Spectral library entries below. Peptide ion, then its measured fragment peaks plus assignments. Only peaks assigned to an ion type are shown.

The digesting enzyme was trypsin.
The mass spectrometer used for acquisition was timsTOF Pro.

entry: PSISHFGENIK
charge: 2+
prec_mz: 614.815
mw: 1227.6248
m_z: [270.182, 428.201, 466.231, 560.293, 605.811, 606.307, 707.368, 844.424, 855.395, 931.452, 1082.519]
intensity: [35, 33, 36, 76, 36, 52, 100, 35, 47, 85, 45]
ann: ["a3", "b8(2+)", "y8(2+)", "y5", "prec-H2O(2+)", "prec-NH3(2+)", "y6", "y7", "b8", "y8", "b10"]
Confidence: very high